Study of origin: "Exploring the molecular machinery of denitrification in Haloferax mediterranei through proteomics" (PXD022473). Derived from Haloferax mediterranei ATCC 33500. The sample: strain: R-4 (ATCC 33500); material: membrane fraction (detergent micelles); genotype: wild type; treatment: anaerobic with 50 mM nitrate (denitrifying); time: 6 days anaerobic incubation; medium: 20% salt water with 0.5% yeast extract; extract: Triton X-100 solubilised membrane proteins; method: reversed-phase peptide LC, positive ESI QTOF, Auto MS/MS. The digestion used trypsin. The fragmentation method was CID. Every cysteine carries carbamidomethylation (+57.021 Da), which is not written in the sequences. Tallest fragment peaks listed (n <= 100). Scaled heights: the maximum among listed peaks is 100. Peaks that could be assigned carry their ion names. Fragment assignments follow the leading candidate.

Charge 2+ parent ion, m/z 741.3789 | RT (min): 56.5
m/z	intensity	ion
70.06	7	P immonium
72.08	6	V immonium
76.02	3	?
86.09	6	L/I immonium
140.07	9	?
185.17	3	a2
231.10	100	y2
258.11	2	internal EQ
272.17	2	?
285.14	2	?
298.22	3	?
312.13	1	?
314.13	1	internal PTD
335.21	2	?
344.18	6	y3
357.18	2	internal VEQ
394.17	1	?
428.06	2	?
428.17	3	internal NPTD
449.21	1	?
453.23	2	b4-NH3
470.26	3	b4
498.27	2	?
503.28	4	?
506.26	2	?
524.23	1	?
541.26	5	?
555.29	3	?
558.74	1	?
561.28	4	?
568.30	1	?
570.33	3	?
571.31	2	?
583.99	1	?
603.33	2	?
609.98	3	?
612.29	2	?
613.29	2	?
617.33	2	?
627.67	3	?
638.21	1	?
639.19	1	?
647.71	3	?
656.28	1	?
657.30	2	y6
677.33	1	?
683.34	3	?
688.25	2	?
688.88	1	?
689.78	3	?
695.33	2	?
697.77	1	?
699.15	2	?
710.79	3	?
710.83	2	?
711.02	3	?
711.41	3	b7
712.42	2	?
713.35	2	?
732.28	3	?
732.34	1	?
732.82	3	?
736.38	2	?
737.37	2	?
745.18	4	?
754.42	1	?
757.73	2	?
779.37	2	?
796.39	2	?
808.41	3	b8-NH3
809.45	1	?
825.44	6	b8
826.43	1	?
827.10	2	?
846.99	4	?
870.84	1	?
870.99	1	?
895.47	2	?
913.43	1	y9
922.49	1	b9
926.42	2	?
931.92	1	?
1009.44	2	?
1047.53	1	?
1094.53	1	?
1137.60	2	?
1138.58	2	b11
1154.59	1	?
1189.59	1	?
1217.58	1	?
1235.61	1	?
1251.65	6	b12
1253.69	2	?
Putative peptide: IVEQVAANPTDIPD
Posterior probability: 0.99
Modified residues: none; Intensity explained: 52%; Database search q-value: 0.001; Source protein: Copper-containing nitrite reductase (aniA, I3R6L2); Protein's organism: Haloferax mediterranei; Precursor neutral mass: 1480.743 Da; Termini: one end was not made by the enzyme